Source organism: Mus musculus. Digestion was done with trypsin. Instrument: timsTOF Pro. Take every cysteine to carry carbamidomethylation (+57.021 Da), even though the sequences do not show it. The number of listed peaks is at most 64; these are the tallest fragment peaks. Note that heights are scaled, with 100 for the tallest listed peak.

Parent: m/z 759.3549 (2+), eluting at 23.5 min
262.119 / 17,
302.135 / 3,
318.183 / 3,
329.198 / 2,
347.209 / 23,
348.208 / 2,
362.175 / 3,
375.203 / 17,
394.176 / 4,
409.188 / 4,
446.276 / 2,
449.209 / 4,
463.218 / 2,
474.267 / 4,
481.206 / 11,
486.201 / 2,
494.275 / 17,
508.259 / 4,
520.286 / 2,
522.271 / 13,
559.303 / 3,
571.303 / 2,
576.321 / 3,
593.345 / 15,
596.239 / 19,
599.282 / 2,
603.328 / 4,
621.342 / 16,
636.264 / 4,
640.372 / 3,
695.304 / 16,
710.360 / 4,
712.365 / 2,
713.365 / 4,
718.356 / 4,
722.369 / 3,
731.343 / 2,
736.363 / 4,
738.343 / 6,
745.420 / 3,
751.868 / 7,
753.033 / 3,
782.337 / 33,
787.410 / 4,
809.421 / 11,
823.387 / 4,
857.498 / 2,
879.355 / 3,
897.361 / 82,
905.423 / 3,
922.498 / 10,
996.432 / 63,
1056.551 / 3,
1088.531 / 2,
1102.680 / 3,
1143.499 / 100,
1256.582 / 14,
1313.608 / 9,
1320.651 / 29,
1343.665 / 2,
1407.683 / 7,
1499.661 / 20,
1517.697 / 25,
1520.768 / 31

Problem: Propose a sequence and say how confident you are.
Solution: GFGIFVDSVDSCSK (99%)

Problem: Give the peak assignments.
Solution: 394.176 -> y3 +CSK, 481.206 -> y4 +S, 596.239 -> y5 +D, 695.304 -> y6 +V, 782.337 -> y7 +S, 897.361 -> y8 +D, 996.432 -> y9 +V, 1143.499 -> y10 +F, 1256.582 -> y11 +I, 1313.608 -> y12 +G, 262.119 -> b3 +GFG, 375.203 -> b4 +I, 522.271 -> b5 +F, 621.342 -> b6 +V, 736.363 -> b7 +D, 879.355 -> y8-H2O, 603.328 -> b6-H2O, 718.356 -> b7-H2O, 347.209 -> a4, 494.275 -> a5, 593.345 -> a6, 1517.697 -> precursor, 302.135 -> VDS internal, 318.183 -> FGI internal

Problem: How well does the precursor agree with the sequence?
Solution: That is an error of +5.6 ppm, since the calculated m/z is 759.3507.

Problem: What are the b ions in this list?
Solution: b3, b4, b5, b6 and b7.

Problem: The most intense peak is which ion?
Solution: The signal at m/z 1143.499 is annotated y10: the last 10 residues (FVDSVDSCSK), charge 1+.

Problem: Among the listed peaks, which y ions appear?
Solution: y3, y4, y5, y6, y7, y8, y9, y10, y11 and y12.